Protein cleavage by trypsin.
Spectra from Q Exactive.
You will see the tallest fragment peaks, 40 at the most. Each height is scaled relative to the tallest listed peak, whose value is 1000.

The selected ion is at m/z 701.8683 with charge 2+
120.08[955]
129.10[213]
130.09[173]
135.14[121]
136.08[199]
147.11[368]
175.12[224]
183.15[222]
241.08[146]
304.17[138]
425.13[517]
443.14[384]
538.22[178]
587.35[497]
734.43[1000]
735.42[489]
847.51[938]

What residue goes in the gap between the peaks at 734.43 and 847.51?
It works out to 113.08, which fits leucine or isoleucine (L/I) (residue mass 113.08).

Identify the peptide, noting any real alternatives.
(pyro)-QEDSIIFGLLER
Assignment confidence: 0.99

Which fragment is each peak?
175.12 (y1) | 304.17 (y2) | 587.35 (y5) | 734.43 (y6) | 847.51 (y7) | 241.08 (b2) | 443.14 (b4) | 425.13 (b4-H2O) | 538.22 (b5-H2O) | 120.08 (immonium F)

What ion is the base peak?
At m/z 734.43: y6, corresponding to the last 6 residues (FGLLER), charge 1+.